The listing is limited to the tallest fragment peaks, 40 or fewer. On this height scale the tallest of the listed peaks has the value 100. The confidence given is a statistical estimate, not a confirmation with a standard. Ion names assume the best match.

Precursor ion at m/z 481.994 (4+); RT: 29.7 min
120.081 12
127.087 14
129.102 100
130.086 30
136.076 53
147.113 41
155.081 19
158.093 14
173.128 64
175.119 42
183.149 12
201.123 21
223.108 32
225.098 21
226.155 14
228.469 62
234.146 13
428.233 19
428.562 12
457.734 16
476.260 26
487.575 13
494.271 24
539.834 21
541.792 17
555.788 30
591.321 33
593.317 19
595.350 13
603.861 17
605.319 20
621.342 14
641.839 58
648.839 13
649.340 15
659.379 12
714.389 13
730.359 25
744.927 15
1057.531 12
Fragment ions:
147.113  y1+
714.389  y6+
1057.531  y9+
593.317  y10++
641.839  y11++
428.233  y11+++
129.102  y1-H2O+
130.086  y1-NH3+
201.123  y2-NH3+
Best hit: NNM(+15.99)GPIPKDDLNERPAK
Estimated confidence: very likely
Modified residues: oxidation on M3
Chemical formula: C80H133N25O28S
Monoisotopic mass: 1923.9473 Da
Share of listed intensity explained: 31%
Bonds covered: 5 of 16
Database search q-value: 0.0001
Protein's organism: Homo sapiens
Order not shown by the fragments: N1-I6, D9-L11, N12-A16

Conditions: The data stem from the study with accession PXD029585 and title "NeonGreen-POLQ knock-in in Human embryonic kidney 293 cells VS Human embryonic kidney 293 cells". The biological source of the sample is Homo sapiens. Sample details: strain: HEK-293T; material: nuclear extract; extract: mNeonGreen-Trap immunoprecipitation. Proteolysis: trypsin. Mass spectrometer Orbitrap Exploris 480, fragmentation HCD.